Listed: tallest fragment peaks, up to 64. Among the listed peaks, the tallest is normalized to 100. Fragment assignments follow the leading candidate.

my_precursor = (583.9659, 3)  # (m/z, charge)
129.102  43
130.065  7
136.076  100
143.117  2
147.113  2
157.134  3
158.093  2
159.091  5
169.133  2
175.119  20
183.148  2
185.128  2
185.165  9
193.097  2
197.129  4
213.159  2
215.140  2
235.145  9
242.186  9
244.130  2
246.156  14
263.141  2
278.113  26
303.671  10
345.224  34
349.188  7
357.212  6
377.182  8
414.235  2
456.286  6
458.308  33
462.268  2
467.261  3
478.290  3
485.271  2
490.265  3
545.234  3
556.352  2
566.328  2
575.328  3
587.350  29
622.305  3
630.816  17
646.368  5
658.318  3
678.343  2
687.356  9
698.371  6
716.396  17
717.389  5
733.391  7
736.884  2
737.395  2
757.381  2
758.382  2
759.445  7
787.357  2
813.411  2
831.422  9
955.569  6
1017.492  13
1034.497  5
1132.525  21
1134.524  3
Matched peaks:
- y1, 175.119
- y2, 246.156
- y3, 345.224
- y4, 458.308
- y5, 587.350
- y6, 716.396
- y7, 831.422
- y8, 1017.492
- y9, 1132.525
- y10++, 630.816
- y11++, 687.356
- y12++, 736.884
- b3, 278.113
- b4, 377.182
- b5, 490.265
- b7, 733.391
- b9, 1034.497
- y1-NH3, 158.093
- y7-H2O, 813.411
- y10-NH3++, 622.305
- a4, 349.188
- a5, 462.268
- int. VL-CO, 185.165
- int. VL, 213.159
- int. YV-CO, 235.145
- int. LK, 242.186
- int. KD, 244.130
- int. YV, 263.141
- int. LKD, 357.212
- int. KDWD, 545.234
- Imm-Y, 136.076
- Imm-W, 159.091
Proposed peptide: GGYVLKDWDEEIVAR (high)
Theoretical neutral mass: 1748.8733 Da | Error: +1.4 ppm | Explained intensity: 75% | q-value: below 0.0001 | Observed mass: 1748.876 Da

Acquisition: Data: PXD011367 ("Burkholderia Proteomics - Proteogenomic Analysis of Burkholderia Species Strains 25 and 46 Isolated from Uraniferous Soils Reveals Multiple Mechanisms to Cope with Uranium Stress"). Source organism: Burkholderia sp. H5.7(2011). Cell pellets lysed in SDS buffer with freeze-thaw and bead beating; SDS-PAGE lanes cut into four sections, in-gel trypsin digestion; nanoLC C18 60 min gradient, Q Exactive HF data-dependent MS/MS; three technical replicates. Sample details: strain: SRS-46; genome: SAMN08567954; material: cells; treatment: uranyl nitrate; dose: 1000 µM uranium; time: 1 day; medium: 4 M medium with 0.04% yeast extract. Enzyme used for proteolysis: trypsin.